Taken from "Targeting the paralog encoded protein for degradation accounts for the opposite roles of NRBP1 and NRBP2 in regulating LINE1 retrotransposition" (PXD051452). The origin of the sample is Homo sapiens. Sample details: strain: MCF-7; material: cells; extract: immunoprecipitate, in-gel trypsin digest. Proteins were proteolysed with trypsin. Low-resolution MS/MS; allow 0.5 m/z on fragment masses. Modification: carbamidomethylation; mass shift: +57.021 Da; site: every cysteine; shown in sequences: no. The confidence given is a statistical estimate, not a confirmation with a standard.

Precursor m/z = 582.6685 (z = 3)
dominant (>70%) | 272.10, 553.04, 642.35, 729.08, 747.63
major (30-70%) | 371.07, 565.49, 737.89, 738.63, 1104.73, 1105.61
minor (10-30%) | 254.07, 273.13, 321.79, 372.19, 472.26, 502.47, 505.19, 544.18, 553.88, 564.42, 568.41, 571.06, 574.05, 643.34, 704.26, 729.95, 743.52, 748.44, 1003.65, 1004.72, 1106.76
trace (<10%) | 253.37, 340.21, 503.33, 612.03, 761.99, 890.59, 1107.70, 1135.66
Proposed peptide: [Delta:H(2)C(2)]-LLSPRPSLLTPTGDPR - 40% / other - 60%
Precursor neutral mass: 1744.984 Da
Peaks accounted for:
272.10 y2
642.35 y6
321.79 y6++
743.52 y7
704.26 y13++
747.63 y14++
253.37 b2
340.21 b3
890.59 b8
1003.65 b9
502.47 b9++
1104.73 b10
553.04 b10++
737.89 b14++
1135.66 y11-H2O
568.41 y11-H2O++
729.08 b14-H2O++
643.34 y6 isotope
1105.61 b10 isotope